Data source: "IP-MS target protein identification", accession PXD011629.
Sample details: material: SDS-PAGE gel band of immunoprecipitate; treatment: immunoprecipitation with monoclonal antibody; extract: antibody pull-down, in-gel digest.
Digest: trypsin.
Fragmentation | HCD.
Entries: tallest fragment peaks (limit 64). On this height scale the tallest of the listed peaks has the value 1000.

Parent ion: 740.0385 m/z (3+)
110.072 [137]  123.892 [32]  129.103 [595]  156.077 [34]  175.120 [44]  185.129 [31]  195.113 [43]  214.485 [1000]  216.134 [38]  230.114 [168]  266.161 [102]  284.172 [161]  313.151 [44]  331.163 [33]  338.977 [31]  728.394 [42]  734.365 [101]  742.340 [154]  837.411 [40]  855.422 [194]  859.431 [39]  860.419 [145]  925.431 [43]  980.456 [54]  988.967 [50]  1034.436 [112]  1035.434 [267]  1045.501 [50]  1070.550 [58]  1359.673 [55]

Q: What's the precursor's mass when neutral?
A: That works out to 2217.094 Da: (m/z − 1.00728) × 3.

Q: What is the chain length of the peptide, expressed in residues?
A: Number of residues: 19.

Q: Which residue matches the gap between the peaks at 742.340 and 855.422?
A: A residue mass of 113.084, that of leucine or isoleucine (L/I), matches the observed gap of 113.082.

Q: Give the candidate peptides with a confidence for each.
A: KLQETQMSTTSKLEEAEHK
Conf.: near certain, 99%

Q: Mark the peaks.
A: 110.072 is imm. H | 129.103 is y1-H2O+ | 266.161 is y2-H2O+ | 284.172 is y2+ | 728.394 is b6+ | 734.365 is precursor-NH3+++ | 742.340 is y6+ | 837.411 is y7-H2O+ | 855.422 is y7+ | 859.431 is b7+ | 860.419 is y15++ | 980.456 is y17-NH3++ | 988.967 is y17++ | 1045.501 is y18++ | 1070.550 is y9+ | 1359.673 is y12+

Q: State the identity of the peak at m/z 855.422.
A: Ion y7+ is the peak at m/z 855.422: the last 7 residues (LEEAEHK), charge 1+.

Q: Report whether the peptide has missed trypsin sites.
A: Missed sites: 2, after K1 and K12.